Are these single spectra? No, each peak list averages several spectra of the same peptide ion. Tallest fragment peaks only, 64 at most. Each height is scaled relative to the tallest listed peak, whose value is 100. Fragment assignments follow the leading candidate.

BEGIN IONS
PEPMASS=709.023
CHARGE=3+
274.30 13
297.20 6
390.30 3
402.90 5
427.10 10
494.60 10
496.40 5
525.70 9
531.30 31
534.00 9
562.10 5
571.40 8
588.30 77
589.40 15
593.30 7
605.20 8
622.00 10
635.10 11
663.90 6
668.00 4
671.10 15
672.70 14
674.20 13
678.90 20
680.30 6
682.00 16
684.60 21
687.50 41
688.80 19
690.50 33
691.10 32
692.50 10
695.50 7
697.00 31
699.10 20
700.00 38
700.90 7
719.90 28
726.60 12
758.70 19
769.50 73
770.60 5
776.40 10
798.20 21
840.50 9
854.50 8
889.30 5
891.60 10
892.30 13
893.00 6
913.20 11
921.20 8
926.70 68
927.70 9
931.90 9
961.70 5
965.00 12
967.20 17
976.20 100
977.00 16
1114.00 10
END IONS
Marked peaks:
274.30  y2
531.30  y4
588.30  y5
687.50  y6
758.70  y7
635.10  b10++
719.90  b12++
769.50  b13++
798.20  b14++
926.70  b16++
976.20  b17++
571.40  y5-NH3
840.50  y8-NH3
967.20  b17-H2O++
684.60  b11++ or y12++
589.40  y5 M+1
Proposed peptide: HLC(+57.02)AFESFLYVAVGQEVR [99%]
Mods: carbamidomethylation on C3; Molecular formula: C97H145N25O27S; Calculated monoisotopic mass: 2124.0462 Da; Bonds covered: 7 of 17; Protein's organism: Schizosaccharomyces pombe; Residues whose order the peaks leave open: H1-Y10, Q15-E16

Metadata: organism=Schizosaccharomyces pombe. Note that fragmentation was by CID. Fragment m/z values are accurate only to about 0.5.